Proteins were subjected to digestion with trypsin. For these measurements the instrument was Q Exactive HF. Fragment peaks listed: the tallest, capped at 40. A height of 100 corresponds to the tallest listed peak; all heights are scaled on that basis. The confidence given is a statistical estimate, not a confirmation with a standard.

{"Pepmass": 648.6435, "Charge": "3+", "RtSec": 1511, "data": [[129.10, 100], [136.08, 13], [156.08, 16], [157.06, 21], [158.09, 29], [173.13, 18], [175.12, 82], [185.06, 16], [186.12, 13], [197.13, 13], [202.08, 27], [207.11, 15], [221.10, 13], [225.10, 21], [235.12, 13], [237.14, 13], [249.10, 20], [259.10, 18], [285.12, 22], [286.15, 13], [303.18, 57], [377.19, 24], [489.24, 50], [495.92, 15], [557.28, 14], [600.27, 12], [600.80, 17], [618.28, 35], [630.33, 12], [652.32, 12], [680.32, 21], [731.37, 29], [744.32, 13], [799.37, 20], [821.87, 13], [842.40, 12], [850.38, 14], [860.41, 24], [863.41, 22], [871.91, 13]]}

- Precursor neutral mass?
  1942.909 Da, where the mass equals 3 times (m/z − 1.00728).

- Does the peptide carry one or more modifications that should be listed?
  No.

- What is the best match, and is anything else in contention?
  SNGAERESPREIEGEGAR 99%

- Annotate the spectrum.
  y1-NH3 = 158.09; y1 = 175.12; b2-NH3 = 185.06; b2 = 202.08; b3 = 259.10; y3-NH3 = 286.15; y3 = 303.18; y5 = 489.24; y10²⁺ = 557.28; y6-H2O = 600.27; y11²⁺ = 600.80; y6 = 618.28; y7 = 731.37; b7 = 744.32; y8-H2O = 842.40; y8 = 860.41; y16-NH3²⁺ = 863.41

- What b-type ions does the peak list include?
  b2, b3 and b7.

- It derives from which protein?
  Eisosome protein 1 (ALT_0790, A0AAN4PBB5, Aspergillus lentulus), residues 709 to 726; it is shared, with other genes numbering 1.

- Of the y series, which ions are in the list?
  y1, y3, y5, y6, y7, y8, y10 and y11.